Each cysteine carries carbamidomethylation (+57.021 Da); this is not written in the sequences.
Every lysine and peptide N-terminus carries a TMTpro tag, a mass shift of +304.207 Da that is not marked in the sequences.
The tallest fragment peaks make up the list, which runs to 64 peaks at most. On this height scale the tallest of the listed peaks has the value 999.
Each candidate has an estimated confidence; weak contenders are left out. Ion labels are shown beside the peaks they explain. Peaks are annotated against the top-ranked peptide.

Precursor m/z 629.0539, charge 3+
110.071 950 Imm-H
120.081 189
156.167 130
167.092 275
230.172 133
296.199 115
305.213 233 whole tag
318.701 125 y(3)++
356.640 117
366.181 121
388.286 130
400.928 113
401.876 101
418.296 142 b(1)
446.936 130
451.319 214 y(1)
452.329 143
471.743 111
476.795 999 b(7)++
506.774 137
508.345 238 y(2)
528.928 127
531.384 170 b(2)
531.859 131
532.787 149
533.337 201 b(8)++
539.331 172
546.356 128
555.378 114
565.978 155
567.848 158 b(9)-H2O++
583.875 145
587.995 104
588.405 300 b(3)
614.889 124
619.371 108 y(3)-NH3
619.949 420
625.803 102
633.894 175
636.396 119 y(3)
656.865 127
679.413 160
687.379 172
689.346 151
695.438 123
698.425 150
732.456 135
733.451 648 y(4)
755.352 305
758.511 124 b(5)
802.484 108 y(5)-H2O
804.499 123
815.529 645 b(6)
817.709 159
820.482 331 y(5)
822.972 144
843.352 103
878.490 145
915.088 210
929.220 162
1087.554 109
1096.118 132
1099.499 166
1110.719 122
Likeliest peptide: LLGIGGHLSPQGK (99%)
Mods: only the fixed ones; Formula: C73[13C]14H147N19[15N]4O22; Monoisotopic mass: 1884.1442 Da; Error: -2.3 ppm; Matched intensity: 46%; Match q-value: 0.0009; From protein: Cadherin EGF LAG seven-pass G-type receptor 2 (CELSR2, Q9HCU4); Position in protein: 116-128; Organism: Homo sapiens; Order not shown by the fragments: I4-G5

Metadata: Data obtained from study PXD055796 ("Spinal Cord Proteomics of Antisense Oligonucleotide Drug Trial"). The analysed material came from Homo sapiens. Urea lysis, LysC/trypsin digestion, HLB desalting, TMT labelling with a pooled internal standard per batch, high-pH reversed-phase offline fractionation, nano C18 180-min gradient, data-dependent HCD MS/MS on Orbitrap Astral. Conditions of this sample: run type: fraction series; material: spinal cord tissue; extract: high-pH reversed-phase peptide fraction; fraction: 43. Proteins were subjected to digestion with trypsin. Instrument and fragmentation method: Orbitrap Astral, HCD.